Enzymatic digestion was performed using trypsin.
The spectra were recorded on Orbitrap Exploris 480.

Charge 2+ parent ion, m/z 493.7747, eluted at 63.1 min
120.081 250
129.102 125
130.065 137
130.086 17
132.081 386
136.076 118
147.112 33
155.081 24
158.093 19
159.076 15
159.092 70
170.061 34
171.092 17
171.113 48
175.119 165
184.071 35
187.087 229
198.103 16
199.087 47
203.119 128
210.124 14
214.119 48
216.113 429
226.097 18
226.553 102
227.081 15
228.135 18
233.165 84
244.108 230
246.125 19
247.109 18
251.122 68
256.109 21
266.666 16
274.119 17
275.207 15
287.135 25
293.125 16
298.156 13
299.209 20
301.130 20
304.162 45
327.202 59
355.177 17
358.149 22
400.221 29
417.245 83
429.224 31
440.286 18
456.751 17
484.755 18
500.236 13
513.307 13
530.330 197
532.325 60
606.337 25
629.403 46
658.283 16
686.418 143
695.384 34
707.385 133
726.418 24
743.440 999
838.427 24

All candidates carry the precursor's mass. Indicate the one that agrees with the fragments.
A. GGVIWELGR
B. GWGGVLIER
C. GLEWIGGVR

Selected: B, GWGGVLIER.

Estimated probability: 99%
Annotated peaks: 158.093 = y1-NH3+; 159.092 = W immonium; 175.119 = y1+; 214.119 = int GGV; 216.113 = a2+; 226.097 = b2-H2O+; 244.108 = b2+; 287.135 = y2-NH3+; 301.130 = b3+; 304.162 = y2+; 327.202 = int GGVL; 358.149 = b4+; 400.221 = y3-NH3+; 417.245 = y3+; 456.751 = y8-NH3++; 513.307 = y4-NH3+; 530.330 = y4+; 629.403 = y5+; 686.418 = y6+; 726.418 = y7-NH3+; 743.440 = y7+